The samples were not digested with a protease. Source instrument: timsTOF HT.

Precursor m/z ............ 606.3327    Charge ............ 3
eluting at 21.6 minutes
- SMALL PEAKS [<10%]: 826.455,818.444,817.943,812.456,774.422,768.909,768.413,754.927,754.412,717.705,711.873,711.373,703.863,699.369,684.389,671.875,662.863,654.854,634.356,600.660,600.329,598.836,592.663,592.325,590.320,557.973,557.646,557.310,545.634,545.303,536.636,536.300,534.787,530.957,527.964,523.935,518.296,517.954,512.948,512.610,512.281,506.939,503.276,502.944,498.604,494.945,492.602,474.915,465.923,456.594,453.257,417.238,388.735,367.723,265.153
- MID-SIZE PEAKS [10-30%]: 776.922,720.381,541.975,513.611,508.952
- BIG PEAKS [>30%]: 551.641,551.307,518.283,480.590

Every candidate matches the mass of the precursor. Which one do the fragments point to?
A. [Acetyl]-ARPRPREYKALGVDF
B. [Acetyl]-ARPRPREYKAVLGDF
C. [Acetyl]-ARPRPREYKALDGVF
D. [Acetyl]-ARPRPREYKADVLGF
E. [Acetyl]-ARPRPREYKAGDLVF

E
Matched b and y ions: 7 for A, 7 for B, 9 for C, 7 for D and 11 for E.

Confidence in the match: firm, 99%
Peak annotations: 265.153 [y2] | 388.735 [b6(2+)] | 453.257 [b7(2+)] | 534.787 [b8(2+)] | 590.320 [b9-NH3(2+)] | 598.836 [b9(2+)] | 600.329 [precursor-H2O(3+)] | 600.660 [precursor-NH3(3+)] | 634.356 [b10(2+)] | 662.863 [b11(2+)] | 711.373 [b12-H2O(2+)] | 711.873 [b12-NH3(2+)] | 720.381 [b12(2+)] | 768.413 [b13-NH3(2+)] | 768.909 [b13-NH3(2+) 13C] | 774.422 [y13(2+)] | 776.922 [b13(2+)] | 817.943 [b14-NH3(2+)] | 818.444 [b14-NH3(2+) 13C] | 826.455 [b14(2+)]